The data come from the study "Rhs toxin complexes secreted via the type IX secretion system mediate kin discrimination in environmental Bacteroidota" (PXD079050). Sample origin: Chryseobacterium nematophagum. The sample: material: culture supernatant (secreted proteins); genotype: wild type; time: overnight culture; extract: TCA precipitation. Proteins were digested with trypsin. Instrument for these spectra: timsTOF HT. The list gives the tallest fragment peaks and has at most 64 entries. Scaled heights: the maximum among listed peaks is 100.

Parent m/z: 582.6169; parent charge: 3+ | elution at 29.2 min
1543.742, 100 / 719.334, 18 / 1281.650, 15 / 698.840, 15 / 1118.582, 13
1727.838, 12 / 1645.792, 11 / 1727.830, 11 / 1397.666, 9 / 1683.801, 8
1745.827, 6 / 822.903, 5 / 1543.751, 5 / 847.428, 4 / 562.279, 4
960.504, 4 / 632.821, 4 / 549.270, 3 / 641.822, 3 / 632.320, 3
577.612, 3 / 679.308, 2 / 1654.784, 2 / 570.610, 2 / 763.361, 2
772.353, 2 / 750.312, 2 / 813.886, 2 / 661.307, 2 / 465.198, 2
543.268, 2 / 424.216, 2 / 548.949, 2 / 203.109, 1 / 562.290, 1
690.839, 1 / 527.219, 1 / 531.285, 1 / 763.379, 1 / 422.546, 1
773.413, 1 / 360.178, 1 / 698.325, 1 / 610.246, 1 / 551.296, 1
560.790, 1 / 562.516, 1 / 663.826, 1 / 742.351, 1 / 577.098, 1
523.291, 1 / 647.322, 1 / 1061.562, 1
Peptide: TTFDYGTIKPSSDGTR (high, 99%)
Mods: none
Molecular formula: C75H116N20O28
Precursor error: +1.2 ppm
Bond coverage: 9 of 15
Precursor neutral mass: 1744.829 Da
Order taken from the database: P10-R16
Matched peaks: 1543.742 is y(14), 719.334 is y(7), 1281.650 is y(12), 698.840 is y(13)(2+), 1118.582 is y(11), 1745.827 is precursor, 822.903 is y(15)(2+), 847.428 is y(8), 960.504 is y(9), 632.821 is y(12)-18(2+) isotope, 632.320 is y(12)-18(2+), 763.361 is y(14)-18(2+), 813.886 is y(15)-18(2+), 465.198 is b(4), 424.216 is y(8)(2+), 531.285 is y(10)(2+), 698.325 is b(13)-18(2+), 610.246 is b(5)-18, 1061.562 is y(10)